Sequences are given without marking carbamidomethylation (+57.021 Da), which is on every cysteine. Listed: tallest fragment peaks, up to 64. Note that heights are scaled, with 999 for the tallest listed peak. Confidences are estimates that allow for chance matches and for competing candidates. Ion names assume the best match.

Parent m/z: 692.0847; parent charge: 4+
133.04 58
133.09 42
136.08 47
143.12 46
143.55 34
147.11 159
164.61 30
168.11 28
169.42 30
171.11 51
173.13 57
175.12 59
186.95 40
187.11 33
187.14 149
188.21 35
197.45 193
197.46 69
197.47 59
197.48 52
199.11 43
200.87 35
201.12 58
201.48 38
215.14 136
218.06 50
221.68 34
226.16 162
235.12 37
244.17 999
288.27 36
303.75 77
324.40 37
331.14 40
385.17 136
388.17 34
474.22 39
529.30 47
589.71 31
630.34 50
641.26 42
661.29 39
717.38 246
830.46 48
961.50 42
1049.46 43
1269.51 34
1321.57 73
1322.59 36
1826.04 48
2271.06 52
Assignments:
  147.11 y1 +K
  244.17 y2 +P
  529.30 y5 +LGD
  630.34 y6 +T
  717.38 y7 +S
  830.46 y8 +I
  961.50 y9 +M
  218.06 b2 +CG
  331.14 b3 +L
  388.17 b4 +G
  1321.57 b12
  661.29 b12²⁺
  226.16 y2-H2O
  133.04 a1
  143.12 internal-GL-CO
  171.11 internal-GL
  173.13 internal-IS-CO
  187.14 internal-TL-CO
  199.11 internal-TP
  201.12 internal-IS
  215.14 internal-TL
  235.12 internal-PH
  385.17 internal-PTGE
Matches:
* CGLGTPHTSHCLPTGEVMISTLGDPK, 90%
Modifications: only the fixed ones
Formula: C116H189N33O39S3
Theoretical neutral mass: 2764.2983 Da
Mass error: +4.1 ppm
Intensity explained: 67%
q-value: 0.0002

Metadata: Source species: Equus caballus. The peptides result from digestion with trypsin. Which instrument? Q Exactive HF.